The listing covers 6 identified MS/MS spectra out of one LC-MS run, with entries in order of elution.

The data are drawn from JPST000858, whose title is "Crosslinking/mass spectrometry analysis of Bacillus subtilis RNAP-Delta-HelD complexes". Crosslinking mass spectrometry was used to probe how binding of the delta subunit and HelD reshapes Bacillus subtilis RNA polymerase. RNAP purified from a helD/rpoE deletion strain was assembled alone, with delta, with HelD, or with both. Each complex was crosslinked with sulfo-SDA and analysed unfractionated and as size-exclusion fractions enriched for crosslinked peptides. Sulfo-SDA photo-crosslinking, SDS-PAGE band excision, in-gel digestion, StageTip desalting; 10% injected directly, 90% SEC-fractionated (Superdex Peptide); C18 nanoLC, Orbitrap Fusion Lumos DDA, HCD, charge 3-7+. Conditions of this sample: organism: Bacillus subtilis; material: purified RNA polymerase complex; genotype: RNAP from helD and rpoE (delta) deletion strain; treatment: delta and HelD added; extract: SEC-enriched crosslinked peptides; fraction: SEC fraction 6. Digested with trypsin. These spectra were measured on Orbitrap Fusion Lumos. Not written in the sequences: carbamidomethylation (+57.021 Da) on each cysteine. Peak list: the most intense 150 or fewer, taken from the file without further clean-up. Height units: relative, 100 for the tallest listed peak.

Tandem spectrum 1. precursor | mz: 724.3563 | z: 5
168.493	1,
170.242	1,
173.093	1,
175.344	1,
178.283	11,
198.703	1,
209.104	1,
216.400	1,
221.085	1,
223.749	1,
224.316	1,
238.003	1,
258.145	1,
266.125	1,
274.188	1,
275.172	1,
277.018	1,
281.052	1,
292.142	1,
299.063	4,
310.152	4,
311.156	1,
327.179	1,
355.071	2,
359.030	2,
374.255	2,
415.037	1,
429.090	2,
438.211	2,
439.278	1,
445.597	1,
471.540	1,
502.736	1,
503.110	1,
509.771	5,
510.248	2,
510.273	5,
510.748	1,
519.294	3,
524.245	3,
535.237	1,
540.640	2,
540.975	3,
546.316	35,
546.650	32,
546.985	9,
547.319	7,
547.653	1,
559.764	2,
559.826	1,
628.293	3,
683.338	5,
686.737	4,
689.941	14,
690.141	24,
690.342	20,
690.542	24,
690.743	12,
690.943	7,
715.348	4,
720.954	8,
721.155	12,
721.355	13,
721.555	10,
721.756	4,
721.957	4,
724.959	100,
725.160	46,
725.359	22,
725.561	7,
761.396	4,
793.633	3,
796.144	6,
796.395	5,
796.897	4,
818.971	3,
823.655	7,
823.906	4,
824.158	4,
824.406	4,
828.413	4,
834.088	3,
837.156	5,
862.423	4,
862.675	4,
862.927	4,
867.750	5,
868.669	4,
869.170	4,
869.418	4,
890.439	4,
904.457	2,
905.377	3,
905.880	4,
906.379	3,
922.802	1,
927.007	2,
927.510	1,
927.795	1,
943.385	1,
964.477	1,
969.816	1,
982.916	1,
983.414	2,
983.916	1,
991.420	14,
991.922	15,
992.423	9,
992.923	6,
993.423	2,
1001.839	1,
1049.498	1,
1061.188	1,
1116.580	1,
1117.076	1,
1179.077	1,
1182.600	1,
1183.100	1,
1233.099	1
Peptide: TAHQCIQAHAHMSEYTDVRLIHKENQPFQK
Confidence: 0.99
Formula: C156H241N49O47S2; Mass error: +1.0 ppm
Identified fragments:
173.093 b2
258.145 y2-17
275.172 y2
292.142 b3-18
310.152 b3
311.156 b3 iso1
438.211 b4
509.771 y8^2
510.273 y8^2 iso1
519.294 y4
524.245 b9^2
546.316 y13^3
546.650 y13^3 iso1
546.985 y13^3 iso2
547.319 y13^3 iso3
559.764 b10^2
628.293 b11^2
689.941 y28^5
690.141 y28^5 iso1
690.342 y28^5 iso2
690.542 y28^5 iso3
720.954 parent-17^5
721.155 parent-17^5 iso1
721.355 parent-17^5 iso2
721.555 parent-17^5 iso3
761.396 y6
818.971 y13^2
834.088 y20^3
890.439 y7
927.007 y15^2
927.510 y15^2 iso1
969.816 y24^3
982.916 b17-17^2
983.414 b17-17^2 iso1
983.916 b17-17^2 iso2
991.420 b17^2
991.922 b17^2 iso1
992.423 b17^2 iso2
992.923 b17^2 iso3
1116.580 y18^2
1117.076 y18^2 iso1

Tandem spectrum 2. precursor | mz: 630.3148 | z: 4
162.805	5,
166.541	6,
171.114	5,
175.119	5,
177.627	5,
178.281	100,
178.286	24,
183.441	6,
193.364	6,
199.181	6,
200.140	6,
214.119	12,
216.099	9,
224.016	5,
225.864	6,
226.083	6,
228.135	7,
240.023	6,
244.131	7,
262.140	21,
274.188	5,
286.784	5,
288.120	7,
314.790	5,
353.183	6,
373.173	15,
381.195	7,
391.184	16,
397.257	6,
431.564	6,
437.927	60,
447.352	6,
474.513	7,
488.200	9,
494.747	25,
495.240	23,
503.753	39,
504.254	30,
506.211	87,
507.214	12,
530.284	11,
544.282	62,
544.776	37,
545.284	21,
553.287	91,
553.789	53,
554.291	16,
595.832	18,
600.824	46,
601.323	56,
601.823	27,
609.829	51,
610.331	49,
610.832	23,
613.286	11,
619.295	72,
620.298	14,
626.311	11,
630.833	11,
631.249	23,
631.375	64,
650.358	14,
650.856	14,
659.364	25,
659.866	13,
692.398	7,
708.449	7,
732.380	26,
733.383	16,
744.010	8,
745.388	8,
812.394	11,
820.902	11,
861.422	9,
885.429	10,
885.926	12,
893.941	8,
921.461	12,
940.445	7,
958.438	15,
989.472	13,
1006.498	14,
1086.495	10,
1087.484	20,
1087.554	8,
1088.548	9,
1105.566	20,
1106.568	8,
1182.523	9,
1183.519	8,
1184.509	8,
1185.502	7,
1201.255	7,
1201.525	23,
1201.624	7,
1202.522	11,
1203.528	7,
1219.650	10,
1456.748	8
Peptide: [Gln->pyro-Glu]-QVKHPETGEVLVNENELIDEDK
Confidence: 0.90
Formula: C108H172N28O41; Mass error: +2.6 ppm
Identified fragments:
214.119 int. VN
244.131 y2-18
262.140 y2
288.120 int. ETG
373.173 y3-18
391.184 y3
488.200 y4-18
495.240 b9^2
506.211 y4
507.214 y4 iso1
544.776 b10^2
613.286 int. PETGEV
619.295 y5
620.298 y5 iso1
732.380 y6
733.383 y6 iso1
820.902 b15-17^2
861.422 y7
885.429 b16-17^2
885.926 b16-17^2 iso1
893.941 b16^2
958.438 y8-17
989.472 b9
1086.495 y9-18
1087.484 y9-17
1088.548 b10
1201.525 y10-17
1201.624 b11
1202.522 y10-17 iso1
1203.528 y10-17 iso2

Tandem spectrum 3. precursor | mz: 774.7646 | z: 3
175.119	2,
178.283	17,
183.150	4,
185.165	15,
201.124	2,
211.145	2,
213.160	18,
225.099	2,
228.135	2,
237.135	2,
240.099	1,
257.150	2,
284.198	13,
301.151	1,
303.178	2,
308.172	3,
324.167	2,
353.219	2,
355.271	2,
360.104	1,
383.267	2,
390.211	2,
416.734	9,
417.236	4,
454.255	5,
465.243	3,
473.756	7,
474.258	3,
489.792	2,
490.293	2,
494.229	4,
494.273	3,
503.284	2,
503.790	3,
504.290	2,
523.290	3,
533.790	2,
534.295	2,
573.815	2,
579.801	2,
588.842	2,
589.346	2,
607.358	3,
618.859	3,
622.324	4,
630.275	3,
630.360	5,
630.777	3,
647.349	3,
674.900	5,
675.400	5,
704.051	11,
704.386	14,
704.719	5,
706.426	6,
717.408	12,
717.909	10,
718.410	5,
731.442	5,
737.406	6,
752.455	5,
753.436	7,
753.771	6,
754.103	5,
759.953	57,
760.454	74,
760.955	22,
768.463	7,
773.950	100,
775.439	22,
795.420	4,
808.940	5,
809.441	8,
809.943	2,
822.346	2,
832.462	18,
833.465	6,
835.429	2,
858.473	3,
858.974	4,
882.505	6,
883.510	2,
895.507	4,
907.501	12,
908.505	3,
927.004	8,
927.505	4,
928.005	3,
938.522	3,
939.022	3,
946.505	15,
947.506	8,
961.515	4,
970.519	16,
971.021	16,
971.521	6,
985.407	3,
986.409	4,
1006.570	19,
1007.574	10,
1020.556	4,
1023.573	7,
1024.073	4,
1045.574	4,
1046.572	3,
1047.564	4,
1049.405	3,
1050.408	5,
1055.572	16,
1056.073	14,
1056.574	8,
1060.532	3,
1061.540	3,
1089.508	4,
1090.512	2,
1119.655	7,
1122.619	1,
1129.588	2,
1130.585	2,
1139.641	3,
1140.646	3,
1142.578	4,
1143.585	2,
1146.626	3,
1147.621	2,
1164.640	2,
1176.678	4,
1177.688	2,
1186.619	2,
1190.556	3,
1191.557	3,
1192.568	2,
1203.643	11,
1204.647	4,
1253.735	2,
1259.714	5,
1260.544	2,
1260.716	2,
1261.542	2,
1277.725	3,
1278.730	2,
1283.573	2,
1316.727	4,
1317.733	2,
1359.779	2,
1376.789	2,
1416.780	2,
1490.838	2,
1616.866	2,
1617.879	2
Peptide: IVAVSHVSNVLGTVNPIKEM[Oxidation]AK
Confidence: 0.99
Formula: C102H176N28O31S; Mass error: -2.5 ppm
Identified fragments:
183.150 int. PI-28
185.165 a2
201.124 y2-17
211.145 int. PI
213.160 b2
225.099 int. SH
237.135 int. HV
284.198 b3
301.151 int. VSN
324.167 int. VSH
355.271 a4
383.267 b4
416.734 y7^2
417.236 y7^2 iso1
454.255 b9^2
465.243 y8-17^2
473.756 y8^2
474.258 y8^2 iso1
494.229 y4
503.790 b10^2
504.290 b10^2 iso1
523.290 y9^2
573.815 y10^2
588.842 b12^2
589.346 b12^2 iso1
607.358 b6
622.324 y5
630.360 b13-18^2
704.051 y20^3
704.386 y20^3 iso1
704.719 y20^3 iso2
706.426 b7
737.406 b15-17^2
753.436 parent-64^3
753.771 parent-64^3 iso1
754.103 parent-64^3 iso2
768.463 y7-64
808.940 y15^2
809.441 y15^2 iso1
809.943 y15^2 iso2
832.462 y7
833.465 y7 iso1
858.473 y16^2
858.974 y16^2 iso1
882.505 y8-64
883.510 y8-64 iso1
907.501 b9
908.505 b9 iso1
927.004 y17^2
927.505 y17^2 iso1
928.005 y17^2 iso2
938.522 y18-64^2
939.022 y18-64^2 iso1
946.505 y8
947.506 y8 iso1
961.515 y18-18^2
970.519 y18^2
971.021 y18^2 iso1
971.521 y18^2 iso2
1006.570 b10
1007.574 b10 iso1
1023.573 y20-64^2
1024.073 y20-64^2 iso1
1045.574 y9
1046.572 y9 iso1
1055.572 y20^2
1056.073 y20^2 iso1
1056.574 y20^2 iso2
1119.655 b11
1129.588 y10-17
1130.585 y10-17 iso1
1139.641 y11-64
1140.646 y11-64 iso1
1146.626 y10
1147.621 y10 iso1
1176.678 b12
1177.688 b12 iso1
1186.619 y11-17
1203.643 y11
1204.647 y11 iso1
1259.714 b13-18
1260.716 b13-18 iso1
1277.725 b13
1278.730 b13 iso1
1316.727 y12
1317.733 y12 iso1
1376.789 b14
1490.838 b15
1616.866 y15
1617.879 y15 iso1

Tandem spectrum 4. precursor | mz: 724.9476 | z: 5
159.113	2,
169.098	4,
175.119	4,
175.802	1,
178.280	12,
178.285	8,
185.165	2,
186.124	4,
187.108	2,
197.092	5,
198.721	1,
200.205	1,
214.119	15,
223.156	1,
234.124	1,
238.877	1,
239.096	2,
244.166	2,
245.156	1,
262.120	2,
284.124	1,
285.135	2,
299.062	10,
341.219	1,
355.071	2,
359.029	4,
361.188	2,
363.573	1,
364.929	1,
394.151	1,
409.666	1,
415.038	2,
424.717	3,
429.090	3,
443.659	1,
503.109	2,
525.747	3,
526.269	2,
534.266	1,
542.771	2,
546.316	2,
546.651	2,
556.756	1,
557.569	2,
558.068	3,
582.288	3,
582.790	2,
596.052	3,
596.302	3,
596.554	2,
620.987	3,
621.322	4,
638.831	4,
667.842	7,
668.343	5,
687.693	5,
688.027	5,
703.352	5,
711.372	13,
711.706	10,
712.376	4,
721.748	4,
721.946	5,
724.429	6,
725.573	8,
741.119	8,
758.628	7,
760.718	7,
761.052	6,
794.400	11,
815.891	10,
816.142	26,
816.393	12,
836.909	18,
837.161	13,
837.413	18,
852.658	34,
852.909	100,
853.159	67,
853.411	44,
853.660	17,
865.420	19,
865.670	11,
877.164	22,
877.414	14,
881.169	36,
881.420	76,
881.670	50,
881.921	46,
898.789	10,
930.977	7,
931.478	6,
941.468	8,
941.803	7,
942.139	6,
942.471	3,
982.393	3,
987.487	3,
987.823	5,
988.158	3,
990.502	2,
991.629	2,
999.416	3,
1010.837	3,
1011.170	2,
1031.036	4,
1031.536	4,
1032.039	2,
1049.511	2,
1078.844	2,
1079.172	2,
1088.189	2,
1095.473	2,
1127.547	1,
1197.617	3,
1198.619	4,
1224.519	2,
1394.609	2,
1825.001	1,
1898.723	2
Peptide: VNFDDAHEAIETM[Oxidation]ASIKQQAELLSDREHNHR
Confidence: 0.90
Formula: C151H238N48O54S; Mass error: -1.6 ppm
Identified fragments:
175.119 y1
186.124 a2
197.092 b2-17
214.119 b2
361.188 b3
424.717 y6^2
525.747 y8^2
556.756 b10^2
582.288 y9^2
582.790 y9^2 iso1
620.987 y15^3
621.322 y15^3 iso1
638.831 y10^2
687.693 y17^3
688.027 y17^3 iso1
703.352 y11^2
711.372 y18^3
711.706 y18^3 iso1
930.977 y15^2
931.478 y15^2 iso1
941.468 y24^3
941.803 y24^3 iso1
942.139 y24^3 iso2
942.471 y24^3 iso3
982.393 b9-17
999.416 b9
1010.837 y26^3
1011.170 y26^3 iso1
1031.036 y17^2
1031.536 y17^2 iso1
1032.039 y17^2 iso2
1095.473 b10-17
1224.519 b11-17

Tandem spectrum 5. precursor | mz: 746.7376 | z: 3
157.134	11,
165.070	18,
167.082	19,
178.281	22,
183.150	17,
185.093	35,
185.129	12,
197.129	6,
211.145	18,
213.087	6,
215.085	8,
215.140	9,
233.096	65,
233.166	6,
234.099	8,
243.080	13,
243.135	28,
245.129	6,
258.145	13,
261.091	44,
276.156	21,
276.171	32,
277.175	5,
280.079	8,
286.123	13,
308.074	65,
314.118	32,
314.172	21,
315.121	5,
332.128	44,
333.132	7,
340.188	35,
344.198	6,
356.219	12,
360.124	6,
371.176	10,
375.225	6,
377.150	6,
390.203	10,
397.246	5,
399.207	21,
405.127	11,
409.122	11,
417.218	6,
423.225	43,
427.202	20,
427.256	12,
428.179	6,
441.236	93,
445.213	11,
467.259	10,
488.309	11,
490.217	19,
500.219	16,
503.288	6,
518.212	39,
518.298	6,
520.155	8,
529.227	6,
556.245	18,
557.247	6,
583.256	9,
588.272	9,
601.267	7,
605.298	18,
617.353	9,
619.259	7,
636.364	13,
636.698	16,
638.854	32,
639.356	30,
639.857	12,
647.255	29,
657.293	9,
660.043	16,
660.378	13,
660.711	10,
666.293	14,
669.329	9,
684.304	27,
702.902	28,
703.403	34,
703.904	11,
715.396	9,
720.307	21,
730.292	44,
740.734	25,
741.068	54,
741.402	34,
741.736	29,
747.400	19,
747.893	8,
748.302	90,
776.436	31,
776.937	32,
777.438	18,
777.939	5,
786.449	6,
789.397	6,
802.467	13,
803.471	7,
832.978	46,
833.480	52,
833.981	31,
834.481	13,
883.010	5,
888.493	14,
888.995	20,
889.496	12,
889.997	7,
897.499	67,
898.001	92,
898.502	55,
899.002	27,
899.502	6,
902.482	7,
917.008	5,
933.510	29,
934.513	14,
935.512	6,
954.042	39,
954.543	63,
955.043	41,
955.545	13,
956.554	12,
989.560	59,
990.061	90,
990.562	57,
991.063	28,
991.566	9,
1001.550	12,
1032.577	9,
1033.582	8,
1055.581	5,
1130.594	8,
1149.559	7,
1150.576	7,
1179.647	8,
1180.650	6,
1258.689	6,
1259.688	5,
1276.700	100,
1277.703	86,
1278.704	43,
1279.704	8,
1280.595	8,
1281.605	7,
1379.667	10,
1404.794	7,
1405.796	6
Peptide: EMALELFKPFIM[Oxidation]KELVQR
Confidence: 0.99
Formula: C103H168N24O27S2; Mass error: -1.9 ppm
Identified fragments:
233.096 a2
234.099 a2 iso1
243.080 b2-18
261.091 b2
314.118 b3-18
314.172 y5-17^2
315.121 b3-18 iso1
332.128 b3
333.132 b3 iso1
356.219 int. LEL
390.203 int. ELF
417.218 a4
427.202 b4-18
427.256 int. ALEL
445.213 b4
503.288 int. LELF
518.298 int. ELFK
556.245 b5-18
557.247 b5-18 iso1
636.364 y15^3
636.698 y15^3 iso1
638.854 y10^2
639.356 y10^2 iso1
639.857 y10^2 iso2
660.043 y16^3
660.378 y16^3 iso1
660.711 y16^3 iso2
669.329 b6-18
702.902 y11^2
703.403 y11^2 iso1
703.904 y11^2 iso2
740.734 parent-18^3
741.068 parent-17^3
741.402 parent-17^3 iso1
741.736 parent-17^3 iso2
776.436 y12^2
776.937 y12^2 iso1
777.438 y12^2 iso2
777.939 y12^2 iso3
789.397 b13-17^2
832.978 y13^2
833.480 y13^2 iso1
833.981 y13^2 iso2
834.481 y13^2 iso3
888.493 y14-18^2
888.995 y14-17^2
889.496 y14-17^2 iso1
889.997 y14-17^2 iso2
897.499 y14^2
898.001 y14^2 iso1
898.502 y14^2 iso2
899.002 y14^2 iso3
902.482 y7-17
954.042 y15^2
954.543 y15^2 iso1
955.043 y15^2 iso2
955.545 y15^2 iso3
989.560 y16^2
990.061 y16^2 iso1
990.562 y16^2 iso2
991.063 y16^2 iso3
1032.577 y8
1033.582 y8 iso1
1179.647 y9
1180.650 y9 iso1
1258.689 y10-18
1259.688 y10-18 iso1
1276.700 y10
1277.703 y10 iso1
1278.704 y10 iso2
1279.704 y10 iso3
1404.794 y11
1405.796 y11 iso1

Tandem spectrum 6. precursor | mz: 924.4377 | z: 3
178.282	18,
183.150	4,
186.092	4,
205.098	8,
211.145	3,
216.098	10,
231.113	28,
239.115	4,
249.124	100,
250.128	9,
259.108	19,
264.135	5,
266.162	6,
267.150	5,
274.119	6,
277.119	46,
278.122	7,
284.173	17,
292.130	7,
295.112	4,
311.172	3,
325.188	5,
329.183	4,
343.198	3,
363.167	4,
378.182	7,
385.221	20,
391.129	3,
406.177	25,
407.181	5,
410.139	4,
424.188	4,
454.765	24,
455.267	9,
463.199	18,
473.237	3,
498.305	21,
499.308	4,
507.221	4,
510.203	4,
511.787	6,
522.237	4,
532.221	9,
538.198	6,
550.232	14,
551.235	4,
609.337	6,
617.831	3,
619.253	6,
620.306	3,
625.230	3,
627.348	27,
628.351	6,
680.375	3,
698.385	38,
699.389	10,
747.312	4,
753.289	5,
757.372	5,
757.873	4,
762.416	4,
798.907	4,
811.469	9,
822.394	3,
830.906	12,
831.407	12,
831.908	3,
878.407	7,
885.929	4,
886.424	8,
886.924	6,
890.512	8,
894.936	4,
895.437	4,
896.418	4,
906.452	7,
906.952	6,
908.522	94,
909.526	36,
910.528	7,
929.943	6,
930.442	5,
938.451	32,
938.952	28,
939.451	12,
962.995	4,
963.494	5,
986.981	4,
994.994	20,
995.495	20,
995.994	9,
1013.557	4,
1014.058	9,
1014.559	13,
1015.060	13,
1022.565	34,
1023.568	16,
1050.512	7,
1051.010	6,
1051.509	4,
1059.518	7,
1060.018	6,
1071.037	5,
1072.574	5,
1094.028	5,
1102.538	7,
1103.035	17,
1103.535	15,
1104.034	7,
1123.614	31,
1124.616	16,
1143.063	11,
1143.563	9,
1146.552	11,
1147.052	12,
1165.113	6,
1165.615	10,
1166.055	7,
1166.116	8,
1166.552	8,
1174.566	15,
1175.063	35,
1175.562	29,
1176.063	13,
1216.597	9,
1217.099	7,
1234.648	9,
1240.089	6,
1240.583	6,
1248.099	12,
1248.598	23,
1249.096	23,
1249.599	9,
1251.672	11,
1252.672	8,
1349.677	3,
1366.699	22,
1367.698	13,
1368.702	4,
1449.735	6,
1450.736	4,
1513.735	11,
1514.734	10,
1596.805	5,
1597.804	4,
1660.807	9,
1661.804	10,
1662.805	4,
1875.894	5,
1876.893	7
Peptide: EFFGSSQLSQFM[Oxidation]DQTNPLAELTHK
Confidence: 0.99
Formula: C122H183N31O41S; Mass error: +0.2 ppm
Identified fragments:
183.150 int. PL-28
205.098 int. FG
211.145 int. PL
216.098 int. SQ
239.115 int. TH
249.124 a2
250.128 a2 iso1
259.108 b2-18
266.162 y2-18
274.119 int. FGS-18
277.119 b2
278.122 b2 iso1
284.173 y2
292.130 int. FGS
295.112 int. FM[Oxidation]
311.172 int. SQL-18
325.188 int. NPL
329.183 int. SQL
363.167 int. SQF
385.221 y3
391.129 int. M[Oxidation]DQ
406.177 b3-18
407.181 b3-18 iso1
410.139 int. FM[Oxidation]D
424.188 b3
454.765 y8^2
455.267 y8^2 iso1
463.199 b4-18
498.305 y4
499.308 y4 iso1
510.203 int. SQFM[Oxidation]
511.787 y9^2
538.198 int. QFM[Oxidation]D
550.232 b5-18
551.235 b5-18 iso1
609.337 y5-18
617.831 y11-17^2
627.348 y5
628.351 y5 iso1
680.375 y6-18
698.385 y6
699.389 y6 iso1
757.372 y13^2
757.873 y13^2 iso1
798.907 y14-64^2
811.469 y7
822.394 y14-17^2
830.906 y14^2
831.407 y14^2 iso1
831.908 y14^2 iso2
878.407 b8-18
885.929 y15-18^2
886.424 y15-17^2
886.924 y15-17^2 iso1
890.512 y8-18
894.936 y15^2
895.437 y15^2 iso1
896.418 b8
906.452 y16-64^2
906.952 y16-64^2 iso1
908.522 y8
909.526 y8 iso1
910.528 y8 iso2
929.943 y16-17^2
930.442 y16-17^2 iso1
938.451 y16^2
938.952 y16^2 iso1
939.451 y16^2 iso2
962.995 y17-64^2
963.494 y17-64^2 iso1
994.994 y17^2
995.495 y17^2 iso1
995.994 y17^2 iso2
1022.565 y9
1023.568 y9 iso1
1050.512 y18-17^2
1051.010 y18-17^2 iso1
1051.509 y18-17^2 iso2
1094.028 y19-17^2
1102.538 y19^2
1103.035 y19^2 iso1
1103.535 y19^2 iso2
1104.034 y19^2 iso3
1123.614 y10
1124.616 y10 iso1
1166.055 y21-17^2
1166.552 y21-17^2 iso1
1174.566 y21^2
1175.063 y21^2 iso1
1175.562 y21^2 iso2
1176.063 y21^2 iso3
1234.648 y11-17
1248.099 y22^2
1248.598 y22^2 iso1
1249.096 y22^2 iso2
1249.599 y22^2 iso3
1251.672 y11
1252.672 y11 iso1
1349.677 y12-17
1366.699 y12
1367.698 y12 iso1
1368.702 y12 iso2
1449.735 y13-64
1450.736 y13-64 iso1
1513.735 y13
1514.734 y13 iso1
1596.805 y14-64
1597.804 y14-64 iso1
1660.807 y14
1661.804 y14 iso1
1662.805 y14 iso2
1875.894 y16
1876.893 y16 iso1